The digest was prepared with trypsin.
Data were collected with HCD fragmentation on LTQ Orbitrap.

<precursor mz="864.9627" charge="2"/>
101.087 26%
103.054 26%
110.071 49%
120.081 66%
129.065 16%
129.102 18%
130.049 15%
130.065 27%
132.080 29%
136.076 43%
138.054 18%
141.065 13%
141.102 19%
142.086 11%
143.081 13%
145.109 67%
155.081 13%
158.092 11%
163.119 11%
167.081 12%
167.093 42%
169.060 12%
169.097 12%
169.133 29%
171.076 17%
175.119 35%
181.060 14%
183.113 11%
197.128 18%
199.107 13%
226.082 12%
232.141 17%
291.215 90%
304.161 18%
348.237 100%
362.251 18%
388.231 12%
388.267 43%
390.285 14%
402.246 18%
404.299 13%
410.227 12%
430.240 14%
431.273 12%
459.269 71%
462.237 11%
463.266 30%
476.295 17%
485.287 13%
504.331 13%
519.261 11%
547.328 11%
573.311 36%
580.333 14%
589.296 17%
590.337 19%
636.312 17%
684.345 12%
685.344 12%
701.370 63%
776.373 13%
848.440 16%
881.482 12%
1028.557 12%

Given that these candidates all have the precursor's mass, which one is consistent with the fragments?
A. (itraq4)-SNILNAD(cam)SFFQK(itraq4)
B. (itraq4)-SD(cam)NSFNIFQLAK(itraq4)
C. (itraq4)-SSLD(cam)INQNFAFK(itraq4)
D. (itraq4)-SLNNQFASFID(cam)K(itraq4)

D, sequence (itraq4)-SLNNQFASFID(cam)K(itraq4).

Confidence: highly likely
Peak assignments: 120.081 = imm(F) | 145.109 = tag ion | 232.141 = b1 | 291.215 = y1 | 431.273 = a3 | 459.269 = b3 | 463.266 = y2 | 573.311 = b4 | 684.345 = b5-NH3 | 701.370 = b5 | 848.440 = b6 | 881.482 = y6 | 1028.557 = y7